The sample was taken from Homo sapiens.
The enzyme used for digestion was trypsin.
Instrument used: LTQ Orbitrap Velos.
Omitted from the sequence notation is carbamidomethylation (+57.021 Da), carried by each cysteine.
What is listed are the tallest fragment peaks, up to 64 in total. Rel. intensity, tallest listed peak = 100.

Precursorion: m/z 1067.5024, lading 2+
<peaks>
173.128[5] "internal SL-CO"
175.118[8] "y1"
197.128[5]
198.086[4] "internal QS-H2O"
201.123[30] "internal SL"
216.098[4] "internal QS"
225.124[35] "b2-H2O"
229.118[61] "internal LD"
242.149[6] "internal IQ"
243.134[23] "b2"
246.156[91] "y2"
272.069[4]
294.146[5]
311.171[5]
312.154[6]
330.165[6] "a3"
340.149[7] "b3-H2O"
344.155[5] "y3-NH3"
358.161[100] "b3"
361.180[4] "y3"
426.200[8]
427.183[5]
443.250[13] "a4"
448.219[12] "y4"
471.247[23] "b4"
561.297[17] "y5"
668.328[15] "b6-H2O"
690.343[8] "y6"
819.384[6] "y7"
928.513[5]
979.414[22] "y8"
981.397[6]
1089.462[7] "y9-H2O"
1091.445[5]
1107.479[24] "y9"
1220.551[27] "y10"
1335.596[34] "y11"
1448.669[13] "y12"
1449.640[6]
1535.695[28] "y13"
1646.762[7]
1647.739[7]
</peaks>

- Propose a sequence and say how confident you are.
  [+42.0106]-SLDIQSLDIQCEELSDAR (very strong)

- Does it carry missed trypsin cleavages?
  Zero missed sites.

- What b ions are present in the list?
  b2, b3 and b4.

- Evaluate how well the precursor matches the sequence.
  The calculated value is m/z 1067.5021, and the resulting error is +0.3 ppm.

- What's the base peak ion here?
  m/z 358.161 is identified as b3, representing the first 3 residues (SLD), charge 1+.